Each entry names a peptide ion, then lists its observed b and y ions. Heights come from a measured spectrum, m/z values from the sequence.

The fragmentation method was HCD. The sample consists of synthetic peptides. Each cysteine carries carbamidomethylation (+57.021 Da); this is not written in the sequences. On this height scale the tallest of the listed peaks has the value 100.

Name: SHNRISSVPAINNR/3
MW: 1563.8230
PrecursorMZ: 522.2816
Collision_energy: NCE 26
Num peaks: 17
175.119 1 y1
225.098 6 b2
248.125 1 b4²⁺
304.667 2 b5²⁺
342.693 100 y6²⁺
348.183 6 b6²⁺
391.699 30 b7²⁺
403.205 5 y3
441.233 31 b8²⁺
489.759 3 b9²⁺
516.289 13 y4
525.278 3 b10²⁺
587.326 12 y5
670.873 9 y12²⁺
684.379 66 y6
782.390 7 b7
881.459 24 b8

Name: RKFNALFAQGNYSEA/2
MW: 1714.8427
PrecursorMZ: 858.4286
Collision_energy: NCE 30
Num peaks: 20
219.098 14 y2
306.130 38 y3
469.193 24 y4
538.804 10 b9²⁺
567.314 10 b10²⁺
617.352 41 b5
624.336 93 b11²⁺
640.257 14 y6
705.867 72 b12²⁺
730.436 62 b6
749.383 41 b13²⁺
768.316 21 y7
813.905 45 b14²⁺
839.353 10 y8
877.504 100 b7
948.541 90 b8
1076.600 93 b9
1133.621 38 b10
1247.664 59 b11
1410.728 21 b12

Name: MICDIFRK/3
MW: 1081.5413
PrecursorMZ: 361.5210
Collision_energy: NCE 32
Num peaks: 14
147.113 8 y1
225.645 4 y3²⁺
245.132 8 b2
282.187 16 y4²⁺
303.214 22 y2
339.700 5 y5²⁺
405.162 2 b3
419.716 45 y6²⁺
450.282 100 y3
476.258 6 y7²⁺
520.189 2 b4
563.366 69 y4
678.393 83 y5
838.424 72 y6

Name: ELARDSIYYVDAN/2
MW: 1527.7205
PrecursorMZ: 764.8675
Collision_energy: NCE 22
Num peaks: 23
133.061 42 y1
204.098 35 y2
243.134 2 b2
319.125 61 y3
418.193 35 y4
470.272 2 b4
474.743 6 b8²⁺
556.275 46 b9²⁺
581.257 31 y5
585.299 2 b5
605.809 29 b10²⁺
663.322 100 b11²⁺
672.331 3 b6
698.841 39 b12²⁺
744.320 22 y6
785.415 41 b7
857.404 1 y7
948.479 60 b8
1111.542 59 b9
1210.610 74 b10
1286.601 1 y11
1325.637 27 b11
1396.674 13 b12

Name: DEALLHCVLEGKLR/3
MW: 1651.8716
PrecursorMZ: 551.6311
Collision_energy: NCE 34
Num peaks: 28
175.119 18 y1
237.163 11 y4²⁺
245.077 100 b2
288.203 8 y2
301.685 3 y5²⁺
316.114 51 b3
358.227 5 y6²⁺
416.298 4 y3
420.189 3 b7²⁺
429.198 9 b4
469.724 1 b8²⁺
473.319 38 y4
487.776 10 y8²⁺
542.282 2 b5
556.306 89 y9²⁺
602.362 39 y5
612.848 42 y10²⁺
669.390 26 y11²⁺
679.341 2 b6
704.908 69 y12²⁺
715.446 24 y6
769.430 2 y13²⁺
814.515 11 y7
839.372 4 b7
938.440 5 b8
974.545 22 y8
1051.524 2 b9
1111.604 4 y9

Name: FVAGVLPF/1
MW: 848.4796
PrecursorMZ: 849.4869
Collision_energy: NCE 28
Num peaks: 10
166.086 1 y1
247.144 12 b2
263.139 89 y2
318.181 8 b3
375.203 57 b4
376.223 56 y3
474.271 100 b5
587.355 54 b6
603.350 3 y6
684.408 2 b7

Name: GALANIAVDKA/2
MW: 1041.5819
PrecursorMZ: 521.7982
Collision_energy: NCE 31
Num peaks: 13
129.066 12 b2
218.150 20 y2
242.150 82 b3
313.187 20 b4
333.177 29 y3
432.245 29 y4
457.769 8 y9²⁺
503.282 78 y5
540.314 8 b6
616.366 28 y6
730.409 83 y7
801.446 100 y8
914.531 19 y9

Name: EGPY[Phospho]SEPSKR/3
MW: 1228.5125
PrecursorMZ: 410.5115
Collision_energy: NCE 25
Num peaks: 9
175.119 6 y1
244.153 69 y4²⁺
303.214 3 y2
352.190 22 y6²⁺
390.246 16 y3
473.705 31 y7²⁺
487.299 44 y4
522.232 100 y8²⁺
550.742 16 y9²⁺

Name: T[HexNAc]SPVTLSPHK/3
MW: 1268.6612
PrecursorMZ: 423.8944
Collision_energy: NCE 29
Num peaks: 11
147.113 4 y1
284.172 5 y2
381.224 13 y3
391.232 1 y7²⁺
439.758 100 y8²⁺
468.257 12 y4
483.274 7 y9²⁺
581.341 9 y5
682.388 50 y6
781.457 13 y7
878.509 27 y8

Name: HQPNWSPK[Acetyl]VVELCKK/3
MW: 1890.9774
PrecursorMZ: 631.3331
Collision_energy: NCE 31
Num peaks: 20
147.113 9 y1
266.125 74 b2
275.208 6 y2
435.238 15 y3
477.220 15 b4
509.249 18 b8²⁺
548.323 20 y4
571.834 100 y9²⁺
615.350 14 y10²⁺
663.300 19 b5
677.365 28 y5
750.332 43 b6
765.411 5 y12²⁺
776.433 53 y6
813.937 50 y13²⁺
875.502 58 y7
1017.490 20 b8
1045.607 17 y8
1142.660 71 y9
1229.692 16 y10

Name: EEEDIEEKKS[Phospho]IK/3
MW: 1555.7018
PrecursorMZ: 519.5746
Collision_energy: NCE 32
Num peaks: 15
147.113 92 y1
259.092 33 b2
260.197 68 y2
406.717 27 y6²⁺
427.195 21 y3
471.239 99 y7²⁺
527.781 100 y8²⁺
555.290 14 y4
585.294 97 y9²⁺
616.246 14 b5
649.816 87 y10²⁺
683.385 15 y5
812.428 31 y6
941.470 27 y7
1054.554 25 y8

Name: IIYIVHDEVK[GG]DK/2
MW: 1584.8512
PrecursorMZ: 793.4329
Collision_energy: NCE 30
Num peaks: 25
147.113 8 y1
227.175 62 b2
262.140 15 y2
390.239 86 b3
492.741 31 y7²⁺
503.323 23 b4
504.278 25 y3
542.275 22 y8²⁺
598.817 16 y9²⁺
602.391 8 b5
603.346 9 y4
680.349 96 y10²⁺
732.389 12 y5
736.891 21 y11²⁺
739.450 5 b6
847.416 42 y6
854.477 8 b7
983.520 8 b8
984.474 100 y7
1082.588 9 b9
1083.543 73 y8
1196.627 26 y9
1324.726 6 b10
1359.690 36 y10
1439.753 5 b11